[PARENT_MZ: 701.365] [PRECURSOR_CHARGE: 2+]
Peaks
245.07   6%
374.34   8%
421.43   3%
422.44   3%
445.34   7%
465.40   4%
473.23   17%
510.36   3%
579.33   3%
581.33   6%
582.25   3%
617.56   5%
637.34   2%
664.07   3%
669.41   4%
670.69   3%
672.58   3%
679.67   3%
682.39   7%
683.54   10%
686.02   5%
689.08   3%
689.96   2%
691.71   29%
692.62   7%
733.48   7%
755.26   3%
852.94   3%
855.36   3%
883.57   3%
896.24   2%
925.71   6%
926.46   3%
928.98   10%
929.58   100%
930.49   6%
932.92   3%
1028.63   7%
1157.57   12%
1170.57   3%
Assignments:
- y7, 733.48
- y9, 929.58
- y9^2, 465.40
- y10, 1028.63
- y11, 1157.57
- y11^2, 579.33
- b2, 245.07
- b3, 374.34
- b4, 473.23
- b6, 669.41
- b8, 855.36
- b9, 926.46
- b11, 1170.57
- a4, 445.34
- y9+i, 930.49
Hits:
  LMEVPVGEAMLGR [0.99]
Mods: none
Formula: C60H104N16O18S2
Matched intensity: 59%
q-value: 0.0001
Measured neutral mass: 1400.715 Da
Residues the ladder does not order: L1-M2, P5-V6, G7-E8, M10-L11, G12-R13

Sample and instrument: The study's record names Bathymodiolus thermophilus and Bathymodiolus azoricus. Sample conditions: material: gill tissue. Enzyme: trypsin. Fragment m/z values are accurate only to about 0.5.